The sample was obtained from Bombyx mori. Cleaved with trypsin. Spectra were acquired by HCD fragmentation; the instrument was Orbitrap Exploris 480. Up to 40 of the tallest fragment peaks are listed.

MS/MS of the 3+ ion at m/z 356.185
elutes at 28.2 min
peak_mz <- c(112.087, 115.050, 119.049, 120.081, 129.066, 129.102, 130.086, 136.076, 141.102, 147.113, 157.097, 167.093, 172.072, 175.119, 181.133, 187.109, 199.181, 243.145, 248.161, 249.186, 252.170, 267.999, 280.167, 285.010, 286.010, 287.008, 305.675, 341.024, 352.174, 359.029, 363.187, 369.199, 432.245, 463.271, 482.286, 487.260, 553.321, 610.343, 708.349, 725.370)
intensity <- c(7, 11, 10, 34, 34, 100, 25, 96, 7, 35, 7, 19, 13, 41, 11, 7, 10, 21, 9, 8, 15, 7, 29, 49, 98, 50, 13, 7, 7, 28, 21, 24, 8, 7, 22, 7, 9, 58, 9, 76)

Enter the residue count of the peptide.
It contains 11 residues.

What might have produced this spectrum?
AGGGVDGAIH[+57.0215]R, probability 0.90

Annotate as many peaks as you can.
175.119 → y1
369.199 → y2
482.286 → y3
553.321 → y4
610.343 → y5
305.675 → y5^2
725.370 → y6
363.187 → y6^2
129.066 → b2
352.174 → y2-NH3
708.349 → y6-NH3
172.072 → internal-GGG
112.087 → imm(R-NH3)

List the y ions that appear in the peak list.
y1, y2, y3, y4, y5 and y6.

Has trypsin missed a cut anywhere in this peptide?
Zero.

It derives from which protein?
LRP16 protein (732954, Q1HPZ5), residues 136 to 146.